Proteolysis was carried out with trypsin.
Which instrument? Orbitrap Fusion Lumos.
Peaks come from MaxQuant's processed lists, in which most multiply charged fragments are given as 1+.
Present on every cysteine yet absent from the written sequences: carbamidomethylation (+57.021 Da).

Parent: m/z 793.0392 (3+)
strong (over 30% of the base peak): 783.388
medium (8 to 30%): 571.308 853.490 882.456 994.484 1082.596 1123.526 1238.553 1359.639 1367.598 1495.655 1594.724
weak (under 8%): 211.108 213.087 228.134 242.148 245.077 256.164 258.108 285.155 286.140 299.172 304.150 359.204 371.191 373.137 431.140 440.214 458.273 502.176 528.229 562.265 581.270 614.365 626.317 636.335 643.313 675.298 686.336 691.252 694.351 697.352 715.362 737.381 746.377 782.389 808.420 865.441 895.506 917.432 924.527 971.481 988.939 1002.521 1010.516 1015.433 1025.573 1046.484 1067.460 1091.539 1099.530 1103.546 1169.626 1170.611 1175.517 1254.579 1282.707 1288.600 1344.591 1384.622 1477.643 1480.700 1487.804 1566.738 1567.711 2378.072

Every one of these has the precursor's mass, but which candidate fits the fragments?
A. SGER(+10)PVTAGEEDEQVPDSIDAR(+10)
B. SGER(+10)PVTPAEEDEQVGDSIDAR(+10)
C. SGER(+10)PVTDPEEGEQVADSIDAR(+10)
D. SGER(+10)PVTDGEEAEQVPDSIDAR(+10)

Answer: A
Matched ions (b and y): 20 for A, 8 for B, 7 for C and 14 for D.

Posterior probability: 99%
Peak identities: y(2) 256.16; y(3) 371.19; y(5) 571.31; y(6) 686.34; y(7) 783.39; y(8) 882.46; y(9) 1010.52; y(11) 1254.58; b(4) 440.21; b(6) 636.34; b(7) 737.38; b(8) 808.42; b(9) 865.44; b(10) 994.48; b(11) 1123.53; b(11)++ 562.27; b(12) 1238.55; b(13) 1367.60; b(14) 1495.66; b(15) 1594.72; b(13)-H2O++ 675.30; b(14)-H2O 1477.64; a(15) 1566.74; int. PD 213.09; int. QV 228.13; int. ED 245.08; int. EQ 258.11; int. DEQ 373.14; int. GEED 431.14; int. EDEQ 502.18; int. PDSID 528.23